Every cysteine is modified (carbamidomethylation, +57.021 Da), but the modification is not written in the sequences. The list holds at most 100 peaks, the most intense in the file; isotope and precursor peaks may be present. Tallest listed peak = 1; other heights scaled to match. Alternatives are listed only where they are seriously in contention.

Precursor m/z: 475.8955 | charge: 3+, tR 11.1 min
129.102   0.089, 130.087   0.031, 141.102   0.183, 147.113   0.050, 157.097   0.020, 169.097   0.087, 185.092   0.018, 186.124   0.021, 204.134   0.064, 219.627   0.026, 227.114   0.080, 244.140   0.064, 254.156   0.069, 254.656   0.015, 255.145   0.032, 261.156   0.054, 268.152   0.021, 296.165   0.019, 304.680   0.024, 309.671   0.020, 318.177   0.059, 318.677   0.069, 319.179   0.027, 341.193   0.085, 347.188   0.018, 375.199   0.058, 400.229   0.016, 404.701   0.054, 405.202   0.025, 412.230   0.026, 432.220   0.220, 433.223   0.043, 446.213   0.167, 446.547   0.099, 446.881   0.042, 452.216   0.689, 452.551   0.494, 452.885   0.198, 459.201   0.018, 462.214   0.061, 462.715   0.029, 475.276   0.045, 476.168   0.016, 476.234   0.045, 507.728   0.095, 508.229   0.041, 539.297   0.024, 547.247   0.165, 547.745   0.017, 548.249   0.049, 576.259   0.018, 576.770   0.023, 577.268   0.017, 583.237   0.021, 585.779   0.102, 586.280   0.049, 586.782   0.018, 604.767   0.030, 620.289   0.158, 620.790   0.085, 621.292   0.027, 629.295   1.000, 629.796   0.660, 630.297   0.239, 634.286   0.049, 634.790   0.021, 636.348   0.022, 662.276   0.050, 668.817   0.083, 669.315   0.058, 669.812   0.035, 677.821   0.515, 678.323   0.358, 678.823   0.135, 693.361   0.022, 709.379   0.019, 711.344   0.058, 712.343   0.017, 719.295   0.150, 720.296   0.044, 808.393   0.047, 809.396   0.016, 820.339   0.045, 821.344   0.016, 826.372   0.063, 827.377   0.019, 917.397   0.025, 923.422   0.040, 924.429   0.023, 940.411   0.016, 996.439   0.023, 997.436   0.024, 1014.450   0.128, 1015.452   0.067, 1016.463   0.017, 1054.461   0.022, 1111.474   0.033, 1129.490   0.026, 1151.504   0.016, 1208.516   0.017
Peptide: APSRPPTGDDGGGGGK
Probability correct: 0.99
Molecular formula: C57H92N20O23; Error: +0.2 ppm; Bond coverage: 15 of 15; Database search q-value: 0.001; Organism: Mus musculus; Observed mass: 1424.665 Da
Explained peaks:
129.102: y1-H2O
130.087: y1-NH3
141.102: a2
147.113: y1
157.097: PS-CO internal
169.097: b2
185.092: PS internal
186.124: y2-H2O
204.134: y2
244.140: SR internal
255.145: b5++
261.156: y3
318.177: y4
319.179: y4 13C
341.193: PSR internal
375.199: y5
412.230: b4
432.220: y6
433.223: y6 13C
452.216: y15+++
452.551: y15+++ 13C
452.885: y15+++ 13C2
459.201: y11++
507.728: y12++
508.229: y12++ 13C
547.247: y7
548.249: y7 13C
576.770: y13-H2O++
577.268: y13-H2O++ 13C
583.237: PPTGDD internal
585.779: y13++
586.280: y13++ 13C
586.782: y13++ 13C2
620.289: y14-H2O++
620.790: y14-H2O++ 13C
621.292: y14-H2O++ 13C2
629.295: y14++
629.796: y14++ 13C
630.297: y14++ 13C2
636.348: PSRPPT internal
662.276: y8
668.817: y15-H2O++
669.315: y15-H2O++ 13C
669.812: y15-H2O++ 13C2
677.821: y15++
678.323: y15++ 13C
678.823: y15++ 13C2
719.295: y9
720.296: y9 13C
820.339: y10
821.344: y10 13C
917.397: y11
996.439: y12-H2O
997.436: y12-H2O 13C
1014.450: y12
1015.452: y12 13C
1016.463: y12 13C2

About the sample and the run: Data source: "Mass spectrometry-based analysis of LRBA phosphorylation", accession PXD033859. This one is from Mus musculus. Recorded for this sample: strain: HEK293T; extract: trypsin digest. Enzyme used for proteolysis: trypsin. The instrument was Orbitrap Fusion Lumos.